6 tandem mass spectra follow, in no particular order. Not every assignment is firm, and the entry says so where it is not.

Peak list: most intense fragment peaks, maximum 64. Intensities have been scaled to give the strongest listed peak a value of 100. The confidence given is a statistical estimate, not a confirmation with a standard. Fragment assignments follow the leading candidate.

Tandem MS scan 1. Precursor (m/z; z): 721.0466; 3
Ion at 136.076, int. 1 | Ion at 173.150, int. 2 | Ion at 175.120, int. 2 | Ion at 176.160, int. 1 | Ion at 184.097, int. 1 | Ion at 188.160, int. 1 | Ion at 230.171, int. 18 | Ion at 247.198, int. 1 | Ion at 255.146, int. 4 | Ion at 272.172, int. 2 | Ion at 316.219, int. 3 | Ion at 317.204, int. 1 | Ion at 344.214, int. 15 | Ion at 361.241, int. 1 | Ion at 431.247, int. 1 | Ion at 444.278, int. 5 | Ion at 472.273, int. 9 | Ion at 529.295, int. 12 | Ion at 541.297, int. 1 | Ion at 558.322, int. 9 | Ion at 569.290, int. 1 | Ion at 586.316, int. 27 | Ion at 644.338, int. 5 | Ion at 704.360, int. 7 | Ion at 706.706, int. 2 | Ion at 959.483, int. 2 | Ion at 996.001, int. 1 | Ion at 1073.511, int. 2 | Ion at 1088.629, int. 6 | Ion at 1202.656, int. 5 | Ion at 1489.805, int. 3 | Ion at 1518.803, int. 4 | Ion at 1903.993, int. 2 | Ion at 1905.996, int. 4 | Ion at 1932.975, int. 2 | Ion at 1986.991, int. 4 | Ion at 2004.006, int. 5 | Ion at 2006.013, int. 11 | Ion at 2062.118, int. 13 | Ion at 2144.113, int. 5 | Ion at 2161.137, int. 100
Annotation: {"y1+": 175.120, "y2+": 272.172, "y6+": 644.338, "y8+": 1088.629, "b1+": 317.204, "b2+": 431.247, "b7+": 1073.511, "y2-NH3+": 255.146, "b3-H2O+": 541.297, "p+": 2161.137, "whole tag": 230.171}
Possible peptides:
1. [+229.1629]-SNQNGK[+100.0160]DSK[+229.1629]PSSTPR	35%
2. none of these	65%

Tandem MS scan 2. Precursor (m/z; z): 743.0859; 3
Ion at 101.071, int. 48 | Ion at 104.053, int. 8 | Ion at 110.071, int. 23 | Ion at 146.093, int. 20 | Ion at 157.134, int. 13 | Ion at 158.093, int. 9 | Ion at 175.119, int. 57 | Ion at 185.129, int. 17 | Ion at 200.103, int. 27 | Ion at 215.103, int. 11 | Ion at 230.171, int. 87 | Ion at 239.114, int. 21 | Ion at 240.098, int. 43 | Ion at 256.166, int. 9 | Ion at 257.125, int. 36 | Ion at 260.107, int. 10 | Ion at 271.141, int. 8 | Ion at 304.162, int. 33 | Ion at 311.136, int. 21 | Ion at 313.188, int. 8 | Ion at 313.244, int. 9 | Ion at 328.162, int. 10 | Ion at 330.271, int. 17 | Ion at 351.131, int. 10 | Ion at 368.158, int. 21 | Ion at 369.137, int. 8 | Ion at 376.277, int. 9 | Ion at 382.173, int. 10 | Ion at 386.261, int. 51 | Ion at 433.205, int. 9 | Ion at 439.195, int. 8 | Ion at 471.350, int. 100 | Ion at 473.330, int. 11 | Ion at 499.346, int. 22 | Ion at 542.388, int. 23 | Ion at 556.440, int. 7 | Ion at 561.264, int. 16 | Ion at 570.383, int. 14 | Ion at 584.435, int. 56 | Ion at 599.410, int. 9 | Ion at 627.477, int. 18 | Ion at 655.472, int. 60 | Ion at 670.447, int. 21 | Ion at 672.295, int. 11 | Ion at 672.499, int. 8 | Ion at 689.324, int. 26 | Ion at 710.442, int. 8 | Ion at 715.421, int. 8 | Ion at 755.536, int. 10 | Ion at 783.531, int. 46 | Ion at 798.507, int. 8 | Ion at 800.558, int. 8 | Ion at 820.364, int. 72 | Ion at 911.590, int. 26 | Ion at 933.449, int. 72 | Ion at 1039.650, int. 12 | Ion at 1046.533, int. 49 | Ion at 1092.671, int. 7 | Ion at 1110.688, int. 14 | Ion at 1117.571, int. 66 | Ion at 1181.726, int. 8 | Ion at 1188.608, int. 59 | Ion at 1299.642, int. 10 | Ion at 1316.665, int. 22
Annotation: {"y1+": 175.119, "y2+": 304.162, "y3+": 433.205, "y4+": 561.264, "y5+": 689.324, "y6+": 820.364, "y7+": 933.449, "y8+": 1046.533, "y9+": 1117.571, "y10+": 1188.608, "y11+": 1316.665, "b2+": 471.350, "b3+": 584.435, "b4+": 655.472, "b5+": 783.531, "b6+": 911.590, "b7+": 1039.650, "b8+": 1110.688, "b9+": 1181.726, "y1-NH3+": 158.093, "y5-NH3+": 672.295, "y11-NH3+": 1299.642, "b8-H2O+": 1092.671, "a3+": 556.440, "a4+": 627.477, "a5+": 755.536, "int LA-CO": 157.134, "int LA": 185.129, "int AQ": 200.103, "int AAL": 256.166, "int QQ": 257.125, "int MQ": 260.107, "int QAA": 271.141, "int LAQ": 313.188, "int AQQ": 328.162, "int K[+229.1629]LA": 542.388, "int K[+229.1629]LAQ": 670.447, "imm(Q)": 101.071, "imm(M)": 104.053, "whole tag": 230.171}
Possible peptides:
1. LK[+229.1629]LAQQQAALLMQQEER	99%
Protein: Splicing factor 3B subunit 2 (SF3B2, Q13435) | Organism: Homo sapiens

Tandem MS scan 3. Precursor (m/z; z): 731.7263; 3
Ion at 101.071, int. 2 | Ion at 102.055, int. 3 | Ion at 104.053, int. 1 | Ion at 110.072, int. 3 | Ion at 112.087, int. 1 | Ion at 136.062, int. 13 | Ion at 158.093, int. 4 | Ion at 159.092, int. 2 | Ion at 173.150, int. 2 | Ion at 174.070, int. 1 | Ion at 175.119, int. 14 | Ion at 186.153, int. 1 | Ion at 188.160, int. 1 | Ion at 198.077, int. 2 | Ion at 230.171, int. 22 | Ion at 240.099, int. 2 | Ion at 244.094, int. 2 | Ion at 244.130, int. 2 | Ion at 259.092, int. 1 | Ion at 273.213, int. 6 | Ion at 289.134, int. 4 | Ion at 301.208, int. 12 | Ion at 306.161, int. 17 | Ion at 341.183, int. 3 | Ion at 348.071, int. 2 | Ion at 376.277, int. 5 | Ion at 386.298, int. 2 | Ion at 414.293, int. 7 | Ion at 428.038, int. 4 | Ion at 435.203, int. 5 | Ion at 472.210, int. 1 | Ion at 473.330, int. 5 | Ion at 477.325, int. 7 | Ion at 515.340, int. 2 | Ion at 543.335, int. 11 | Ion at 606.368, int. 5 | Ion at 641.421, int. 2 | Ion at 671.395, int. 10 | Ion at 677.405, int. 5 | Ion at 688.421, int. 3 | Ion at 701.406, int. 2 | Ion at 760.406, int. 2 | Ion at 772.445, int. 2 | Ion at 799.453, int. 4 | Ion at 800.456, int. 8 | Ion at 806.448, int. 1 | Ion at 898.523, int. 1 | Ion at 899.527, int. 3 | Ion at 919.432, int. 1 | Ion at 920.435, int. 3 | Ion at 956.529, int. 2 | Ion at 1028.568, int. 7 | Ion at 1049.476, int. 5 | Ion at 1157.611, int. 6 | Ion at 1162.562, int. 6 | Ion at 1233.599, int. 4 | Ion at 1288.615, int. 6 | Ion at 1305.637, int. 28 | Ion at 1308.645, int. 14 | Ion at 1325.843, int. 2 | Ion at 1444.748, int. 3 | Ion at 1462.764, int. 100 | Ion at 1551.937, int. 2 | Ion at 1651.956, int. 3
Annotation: {"y1+": 376.277, "y2+": 477.325, "y3+": 606.368, "y4+": 677.405, "y5+": 806.448, "b5+": 760.406, "b7-H2O+": 956.529, "imm(E)": 102.055, "whole tag": 230.171}
Possible peptides:
1. DTGEK[+229.1629]LTVAENEAETK[+229.1629]	90%
Protein: Bifunctional glutamate/proline--tRNA ligase (EPRS1, P07814) | Organism: Homo sapiens

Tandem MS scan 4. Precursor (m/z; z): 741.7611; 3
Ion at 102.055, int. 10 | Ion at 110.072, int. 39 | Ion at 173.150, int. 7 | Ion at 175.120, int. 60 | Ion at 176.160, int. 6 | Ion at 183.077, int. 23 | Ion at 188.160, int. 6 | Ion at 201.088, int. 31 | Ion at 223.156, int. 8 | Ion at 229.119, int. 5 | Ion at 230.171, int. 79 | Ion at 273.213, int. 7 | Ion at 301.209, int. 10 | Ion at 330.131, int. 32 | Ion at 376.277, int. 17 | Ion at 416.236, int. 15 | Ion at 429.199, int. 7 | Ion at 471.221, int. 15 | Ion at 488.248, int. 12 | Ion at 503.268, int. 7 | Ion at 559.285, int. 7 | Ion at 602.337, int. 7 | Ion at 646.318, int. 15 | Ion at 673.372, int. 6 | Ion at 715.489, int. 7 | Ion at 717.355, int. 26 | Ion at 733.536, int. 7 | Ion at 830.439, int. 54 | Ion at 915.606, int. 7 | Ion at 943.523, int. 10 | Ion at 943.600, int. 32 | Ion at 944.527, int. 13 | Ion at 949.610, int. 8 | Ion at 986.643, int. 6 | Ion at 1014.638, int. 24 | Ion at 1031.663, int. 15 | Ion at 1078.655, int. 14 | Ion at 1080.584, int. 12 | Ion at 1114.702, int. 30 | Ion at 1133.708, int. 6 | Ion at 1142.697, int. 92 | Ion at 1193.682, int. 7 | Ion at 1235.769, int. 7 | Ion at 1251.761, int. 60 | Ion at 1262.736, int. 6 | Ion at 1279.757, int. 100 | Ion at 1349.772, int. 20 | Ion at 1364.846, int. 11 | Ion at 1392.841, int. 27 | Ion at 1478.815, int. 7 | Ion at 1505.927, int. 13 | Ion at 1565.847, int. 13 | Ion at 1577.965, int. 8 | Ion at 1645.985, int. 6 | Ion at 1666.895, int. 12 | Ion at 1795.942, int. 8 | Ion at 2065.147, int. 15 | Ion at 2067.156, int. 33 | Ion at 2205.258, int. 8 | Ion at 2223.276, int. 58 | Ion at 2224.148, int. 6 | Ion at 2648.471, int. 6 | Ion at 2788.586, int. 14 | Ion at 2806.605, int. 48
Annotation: {"y1+": 175.120, "y4+": 488.248, "y5+": 559.285, "y6+": 646.318, "y7+": 717.355, "y8+": 830.439, "y9+": 943.523, "y10+": 1080.584, "y14+++": 503.268, "b1+": 301.209, "b3+": 715.489, "b5+": 943.600, "b6+": 1014.638, "b7+": 1142.697, "b8+": 1279.757, "b9+": 1392.841, "b10+": 1505.927, "y4-NH3+": 471.221, "b8-NH3+": 1262.736, "b12-H2O+": 1645.985, "a1+": 273.213, "a5+": 915.606, "a6+": 986.643, "a7+": 1114.702, "a8+": 1251.761, "a9+": 1364.846, "int EA-H2O": 183.077, "int EA": 201.088, "int VE": 229.119, "imm(E)": 102.055, "imm(H)": 110.072, "whole tag": 230.171, "y9+ isotope": 944.527}
Possible peptides:
1. [+229.1629]-AGK[+229.1629]VEAQHILASAPTDR via the M+1 peak	99%
Protein: Pyrroline-5-carboxylate reductase 3 (PYCR3, Q53H96) | Organism: Homo sapiens

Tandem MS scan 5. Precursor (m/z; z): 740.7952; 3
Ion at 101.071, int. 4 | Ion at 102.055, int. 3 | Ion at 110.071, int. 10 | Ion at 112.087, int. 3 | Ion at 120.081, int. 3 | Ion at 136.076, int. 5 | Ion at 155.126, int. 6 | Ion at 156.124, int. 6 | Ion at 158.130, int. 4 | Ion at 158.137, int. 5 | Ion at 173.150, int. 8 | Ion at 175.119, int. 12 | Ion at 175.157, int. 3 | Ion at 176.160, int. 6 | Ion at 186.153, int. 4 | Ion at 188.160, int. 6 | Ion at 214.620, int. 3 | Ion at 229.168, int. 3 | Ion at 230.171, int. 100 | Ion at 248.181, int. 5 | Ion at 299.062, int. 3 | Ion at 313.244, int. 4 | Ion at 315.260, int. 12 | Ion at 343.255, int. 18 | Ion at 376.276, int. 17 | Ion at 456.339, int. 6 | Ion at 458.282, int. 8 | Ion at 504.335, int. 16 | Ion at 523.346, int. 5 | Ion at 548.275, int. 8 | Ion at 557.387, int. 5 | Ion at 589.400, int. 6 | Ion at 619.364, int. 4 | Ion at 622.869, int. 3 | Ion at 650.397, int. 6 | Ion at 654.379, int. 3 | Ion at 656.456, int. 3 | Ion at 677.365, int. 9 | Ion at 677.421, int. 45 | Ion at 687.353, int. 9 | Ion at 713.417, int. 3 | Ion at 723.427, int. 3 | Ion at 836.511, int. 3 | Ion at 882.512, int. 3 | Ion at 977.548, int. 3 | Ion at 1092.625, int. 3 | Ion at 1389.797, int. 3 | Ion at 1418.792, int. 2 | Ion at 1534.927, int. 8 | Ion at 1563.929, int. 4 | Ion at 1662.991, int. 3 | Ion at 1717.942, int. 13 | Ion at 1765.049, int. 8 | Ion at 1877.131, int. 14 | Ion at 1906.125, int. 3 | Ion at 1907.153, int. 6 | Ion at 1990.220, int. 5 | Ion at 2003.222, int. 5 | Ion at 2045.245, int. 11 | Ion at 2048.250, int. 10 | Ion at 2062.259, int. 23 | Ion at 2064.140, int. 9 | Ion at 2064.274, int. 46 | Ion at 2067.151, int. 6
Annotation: {"y1+": 175.119, "y3+": 589.400, "y8+": 1092.625, "y10+": 1563.929, "y11+": 1662.991, "y13+": 1877.131, "b1+": 343.255, "b2+": 456.339, "b3+": 557.387, "b4+": 656.456, "b13+": 2045.245, "a1+": 315.260, "imm(E)": 102.055, "imm(R-NH3)": 112.087, "whole tag": 230.171}
Possible peptides:
1. [+229.1629]-LLTVNK[+229.1629]SSLSEK[+229.1629]GR via the M+1 peak	99%
Protein: Ubiquitin carboxyl-terminal hydrolase 10 (USP10, Q14694) | Organism: Homo sapiens

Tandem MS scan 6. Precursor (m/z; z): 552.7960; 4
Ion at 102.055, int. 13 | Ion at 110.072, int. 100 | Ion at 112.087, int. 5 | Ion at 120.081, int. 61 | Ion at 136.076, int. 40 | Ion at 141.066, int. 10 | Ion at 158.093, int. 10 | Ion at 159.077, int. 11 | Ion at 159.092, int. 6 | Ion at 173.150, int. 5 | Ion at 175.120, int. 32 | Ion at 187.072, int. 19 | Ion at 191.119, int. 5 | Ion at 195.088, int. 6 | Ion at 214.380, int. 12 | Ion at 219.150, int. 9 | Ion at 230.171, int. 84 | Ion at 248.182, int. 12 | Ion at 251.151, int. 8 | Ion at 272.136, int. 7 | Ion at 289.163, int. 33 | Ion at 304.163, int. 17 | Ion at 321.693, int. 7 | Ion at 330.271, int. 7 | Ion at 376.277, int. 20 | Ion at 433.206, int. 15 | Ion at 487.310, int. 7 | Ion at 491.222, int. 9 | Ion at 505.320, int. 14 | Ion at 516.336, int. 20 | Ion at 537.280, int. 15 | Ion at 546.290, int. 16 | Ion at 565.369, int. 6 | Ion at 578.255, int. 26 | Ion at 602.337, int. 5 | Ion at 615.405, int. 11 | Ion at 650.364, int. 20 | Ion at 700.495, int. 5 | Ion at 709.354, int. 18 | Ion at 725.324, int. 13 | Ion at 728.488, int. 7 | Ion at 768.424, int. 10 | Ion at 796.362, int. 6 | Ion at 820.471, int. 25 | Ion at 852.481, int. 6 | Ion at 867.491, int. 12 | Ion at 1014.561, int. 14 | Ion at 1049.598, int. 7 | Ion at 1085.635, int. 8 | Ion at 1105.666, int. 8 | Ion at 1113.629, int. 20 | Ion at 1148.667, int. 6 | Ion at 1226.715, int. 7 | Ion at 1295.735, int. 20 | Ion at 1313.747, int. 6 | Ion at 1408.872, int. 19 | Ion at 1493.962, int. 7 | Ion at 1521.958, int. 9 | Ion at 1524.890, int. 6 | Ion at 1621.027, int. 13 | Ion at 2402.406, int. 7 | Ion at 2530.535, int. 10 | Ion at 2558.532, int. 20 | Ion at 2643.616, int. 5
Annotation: {"y1+": 175.120, "y2+": 289.163, "y4+": 491.222, "y5+": 578.255, "y6+": 725.324, "y7+": 796.362, "b7+": 1014.561, "b8+": 1113.629, "b9+": 1226.715, "b10+": 1313.747, "b15+++": 602.337, "y1-NH3+": 158.093, "y2-NH3+": 272.136, "b10-H2O+": 1295.735, "a2+": 219.150, "a8+": 1085.635, "imm(H)": 110.072, "imm(R-NH3)": 112.087, "imm(F)": 120.081, "whole tag": 230.171}
Possible peptides:
1. FVGHTK[+229.1629]DVLSVAFSSDNR	99%
Protein: Small ribosomal subunit protein RACK1 (RACK1, P63244) | Organism: Homo sapiens

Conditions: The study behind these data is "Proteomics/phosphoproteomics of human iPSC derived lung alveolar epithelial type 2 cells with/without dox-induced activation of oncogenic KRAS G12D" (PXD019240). Taxon: Homo sapiens. Protease for the digest: trypsin. The peptides were measured on Q Exactive HF-X. Fragments with a clear isotope pattern were recalculated as singly charged ions.